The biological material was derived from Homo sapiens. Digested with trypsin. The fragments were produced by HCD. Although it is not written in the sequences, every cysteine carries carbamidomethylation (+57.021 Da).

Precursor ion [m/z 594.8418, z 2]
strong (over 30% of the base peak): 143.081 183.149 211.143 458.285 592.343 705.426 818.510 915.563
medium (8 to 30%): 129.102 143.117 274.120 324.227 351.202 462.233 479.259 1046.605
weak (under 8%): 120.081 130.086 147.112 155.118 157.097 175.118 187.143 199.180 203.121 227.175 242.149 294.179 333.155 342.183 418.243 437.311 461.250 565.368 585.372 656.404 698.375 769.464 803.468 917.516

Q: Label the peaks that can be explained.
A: y8+ at 915.563, y6+ at 705.426, y8++ at 458.285, y5+ at 592.343, int. PL-CO at 183.149, int. PL at 211.143, y7+ at 818.510, b1+ at 143.081, int. PLI at 324.227, y4+ at 479.259, y3+ at 351.202, y4-NH3+ at 462.233, y1-H2O+ at 129.102, y9+ at 1046.605, b2+ at 274.120, y4-H2O+ at 461.250, y1+ at 147.112, immonium F at 120.081, int. PLII at 437.311, int. PLIIQ at 565.368, int. MPL at 342.183, int. LI-CO at 199.180, y2+ at 294.179, int. IQ at 242.149, int. QGF at 333.155, y1-NH3+ at 130.086, int. LI at 227.175

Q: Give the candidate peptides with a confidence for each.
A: (+43.01)-VMPLIIQGFK
Confidence: 99%
Competing matches: none

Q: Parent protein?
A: Selenide, water dikinase 1 (SEPHS1, P49903), residues 140 to 149.

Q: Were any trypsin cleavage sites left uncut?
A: Zero.

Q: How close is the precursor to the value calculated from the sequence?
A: The expected m/z is 594.8441, making the error -3.9 ppm.

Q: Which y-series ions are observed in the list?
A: y1, y2, y3, y4, y5, y6, y7, y8 and y9.